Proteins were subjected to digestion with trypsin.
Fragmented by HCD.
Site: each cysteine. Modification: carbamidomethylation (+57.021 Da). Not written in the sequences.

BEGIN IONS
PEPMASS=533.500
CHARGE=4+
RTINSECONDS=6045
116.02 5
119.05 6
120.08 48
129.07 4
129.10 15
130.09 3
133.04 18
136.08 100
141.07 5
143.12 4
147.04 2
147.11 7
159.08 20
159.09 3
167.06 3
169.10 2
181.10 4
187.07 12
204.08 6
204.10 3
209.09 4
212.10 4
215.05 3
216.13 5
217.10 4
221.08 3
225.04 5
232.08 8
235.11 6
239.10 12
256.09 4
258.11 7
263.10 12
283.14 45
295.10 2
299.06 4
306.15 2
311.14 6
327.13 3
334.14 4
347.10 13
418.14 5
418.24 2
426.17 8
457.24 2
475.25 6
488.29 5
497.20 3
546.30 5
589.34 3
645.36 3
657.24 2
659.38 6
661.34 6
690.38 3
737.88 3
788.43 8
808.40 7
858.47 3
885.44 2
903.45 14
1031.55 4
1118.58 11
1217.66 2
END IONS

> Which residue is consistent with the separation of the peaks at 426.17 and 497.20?
The distance between the peaks is 71.03, which fits the residue mass of alanine (A), 71.04.

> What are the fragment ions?
120.08	F immonium
129.10	y1-H2O
130.09	y1-NH3
133.04	C(cam) immonium
136.08	Y immonium
147.11	y1
159.08	internal DA-CO
187.07	internal DA
204.08	internal AC-CO
216.13	internal SK
232.08	internal AC
235.11	internal FD-CO
258.11	internal ADA
263.10	internal FD
283.14	a2
311.14	b2
334.14	internal FDA
347.10	internal DAC
418.14	internal DACA
418.24	y3
426.17	b3
497.20	b4
546.30	y4
657.24	b5
659.38	y5
737.88	y13^2
788.43	y6
885.44	y7-H2O
903.45	y7
1031.55	y8
1118.58	y9
1217.66	y10

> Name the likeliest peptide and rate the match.
- YFDACADAVSKDELQRDK (0.99)

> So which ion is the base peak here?
The ion Y immonium gives the peak at m/z 136.08; it corresponds to the immonium ion of tyrosine.